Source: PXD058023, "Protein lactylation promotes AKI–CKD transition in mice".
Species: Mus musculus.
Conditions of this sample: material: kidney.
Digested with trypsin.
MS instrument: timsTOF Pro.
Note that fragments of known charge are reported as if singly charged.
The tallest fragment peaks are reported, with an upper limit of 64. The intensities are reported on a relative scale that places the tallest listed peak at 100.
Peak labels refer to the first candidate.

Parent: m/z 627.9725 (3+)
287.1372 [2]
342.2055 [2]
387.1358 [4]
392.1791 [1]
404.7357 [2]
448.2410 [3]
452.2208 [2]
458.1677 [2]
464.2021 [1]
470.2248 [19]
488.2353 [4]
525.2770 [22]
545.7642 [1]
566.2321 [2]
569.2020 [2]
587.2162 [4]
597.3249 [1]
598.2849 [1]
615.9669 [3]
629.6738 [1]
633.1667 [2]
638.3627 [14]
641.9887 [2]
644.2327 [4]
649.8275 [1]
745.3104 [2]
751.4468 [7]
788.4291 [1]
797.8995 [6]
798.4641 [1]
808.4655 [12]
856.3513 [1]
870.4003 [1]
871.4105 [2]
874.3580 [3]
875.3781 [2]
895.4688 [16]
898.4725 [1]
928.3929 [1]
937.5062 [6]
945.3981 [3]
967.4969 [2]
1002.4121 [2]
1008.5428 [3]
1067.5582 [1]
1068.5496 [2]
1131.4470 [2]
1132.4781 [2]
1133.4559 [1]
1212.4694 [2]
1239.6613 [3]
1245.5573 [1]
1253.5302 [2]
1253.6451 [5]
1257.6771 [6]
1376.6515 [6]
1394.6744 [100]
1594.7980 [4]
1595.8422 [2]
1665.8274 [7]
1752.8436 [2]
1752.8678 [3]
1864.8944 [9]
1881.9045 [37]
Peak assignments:
387.1358,int PC[Carbamidomethyl]E
404.7357,y8 2+
458.1677,int PC[Carbamidomethyl]EA
464.2021,b8-H2O 2+
470.2248,b4-H2O
488.2353,b4
525.2770,y5
566.2321,b10 2+
587.2162,int PC[Carbamidomethyl]EAE
638.3627,y6
644.2327,int PC[Carbamidomethyl]EAEG
745.3104,b6
751.4468,y7
797.8995,y14 2+
808.4655,y8
856.3513,b7-H2O
874.3580,b7
937.5062,y9
945.3981,b8
1008.5428,y10
1131.4470,b10
1376.6515,y13-H2O
1394.6744,y13
1594.7980,y14
1665.8274,y15
1752.8678,y16
1881.9045,prec
ID: ESAK[Lactyl]PC[Carbamidomethyl]EAEGILPSHGK (highly likely)
Explained intensity: 75% | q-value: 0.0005 | Species: Mus musculus | Observed mass: 1880.896 Da | Residues whose order the peaks leave open: P5-C6, P13-K17